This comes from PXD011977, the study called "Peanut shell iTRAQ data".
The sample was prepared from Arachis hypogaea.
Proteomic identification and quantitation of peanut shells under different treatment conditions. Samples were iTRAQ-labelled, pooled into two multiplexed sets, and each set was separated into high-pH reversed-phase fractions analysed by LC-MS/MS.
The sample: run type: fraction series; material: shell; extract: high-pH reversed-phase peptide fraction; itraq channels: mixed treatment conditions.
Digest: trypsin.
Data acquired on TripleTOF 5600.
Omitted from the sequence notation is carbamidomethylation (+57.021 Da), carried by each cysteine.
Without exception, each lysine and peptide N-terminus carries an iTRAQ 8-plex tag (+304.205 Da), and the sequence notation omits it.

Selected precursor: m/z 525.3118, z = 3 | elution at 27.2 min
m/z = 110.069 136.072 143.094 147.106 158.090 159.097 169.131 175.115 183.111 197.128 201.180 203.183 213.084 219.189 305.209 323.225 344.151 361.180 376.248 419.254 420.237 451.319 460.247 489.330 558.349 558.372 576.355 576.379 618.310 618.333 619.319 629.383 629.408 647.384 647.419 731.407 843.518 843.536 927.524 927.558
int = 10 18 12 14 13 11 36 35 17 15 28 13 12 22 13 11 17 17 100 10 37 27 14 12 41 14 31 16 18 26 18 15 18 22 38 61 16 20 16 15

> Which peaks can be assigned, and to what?
y1-NH3 = 158.09, int PV-CO = 169.13, y1 = 175.12, int PV = 197.13, cleaved tag = 305.21, y3-NH3 = 344.15, y3 = 361.18, b1 = 376.25, y4 = 460.25, b2 = 489.33, b3-H2O = 558.35, b3 = 576.36, y6 = 618.31, b4-H2O = 629.38, y7 = 731.41, b6 = 843.52, y9 = 927.52

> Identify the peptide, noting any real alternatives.
- ALSAPVLSAVGER, 99%